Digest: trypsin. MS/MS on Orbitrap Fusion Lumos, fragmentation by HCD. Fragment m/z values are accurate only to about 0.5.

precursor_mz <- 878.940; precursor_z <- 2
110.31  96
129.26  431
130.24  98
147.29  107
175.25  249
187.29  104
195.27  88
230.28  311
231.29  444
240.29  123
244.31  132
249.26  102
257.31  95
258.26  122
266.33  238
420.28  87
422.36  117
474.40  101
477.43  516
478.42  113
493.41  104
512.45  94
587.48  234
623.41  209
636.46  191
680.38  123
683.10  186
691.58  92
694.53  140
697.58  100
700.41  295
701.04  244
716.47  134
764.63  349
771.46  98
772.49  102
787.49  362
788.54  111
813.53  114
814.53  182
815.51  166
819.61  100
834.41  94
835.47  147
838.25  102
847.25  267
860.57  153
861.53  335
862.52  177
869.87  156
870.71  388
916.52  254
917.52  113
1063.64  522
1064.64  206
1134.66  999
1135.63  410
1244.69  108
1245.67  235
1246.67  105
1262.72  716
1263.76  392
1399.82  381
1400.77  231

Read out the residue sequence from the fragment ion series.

The precursor at m/z 878.940 with charge 2+ has a neutral mass of 1755.865 Da.

For the y series, read from the C-terminus and start from water plus a proton (19.018):
y1 175.25: +156.23 = R
y ion 474.40: +299.15 = a gap, perhaps L/I + W
y ion 587.48: +113.08 = L/I
y ion 716.47: +128.99 = E
y ion 787.49: +71.02 = A
y ion 916.52: +129.03 = E
y ion 1063.64: +147.12 = F
y ion 1134.66: +71.02 = A
y ion 1262.72: +128.06 = K/Q
y ion 1399.82: +137.10 = H
Mass difference, last y ion to MH+: 357.05 = residues not identified by this step

Reading from the N-terminal end, the b series starts at a proton (1.007):
b2 230.28: +229.27 = a gap, perhaps D + N, or K/Q + T
b ion 623.41: +393.13 = residues not identified by this step
b ion 694.53: +71.12 = A

Given the precursor mass, the b ion at 230.28 and the y ion at 1399.82 break bonds that are 127.78 apart: K/Q

What the steps support is <gap 229.27>(K/Q)H(K/Q)AFEAEL<gap 299.15>R; they leave the rest open. Any L could be I.

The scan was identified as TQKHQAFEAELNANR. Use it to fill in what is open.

The gap of 229.27 is TQ, calculated 229.106.
The gap of 299.15 is NAN, calculated 299.123.
Calculated mass 1755.865 Da; observed 1755.865 Da.

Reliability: firm
Ion assignments:
Imm-H	110.31
y(1)	175.25
b(2)	230.28
y(4)	474.40
b(4)-H2O	477.43
y(5)	587.48
b(5)	623.41
b(6)	694.53
y(12)++	700.41
y(6)	716.47
y(13)++	764.63
y(7)	787.49
y(7) isotope	788.54
a(7)	813.53
parent-H2O++	869.87
y(8)	916.52
y(8) isotope	917.52
y(9)	1063.64
y(9) isotope	1064.64
y(10)	1134.66
y(10) isotope	1135.63
y(11)-H2O	1244.69
y(11)-NH3	1245.67
y(11)-NH3 isotope	1246.67
y(11)	1262.72
y(11) isotope	1263.76
y(12)	1399.82
y(12) isotope	1400.77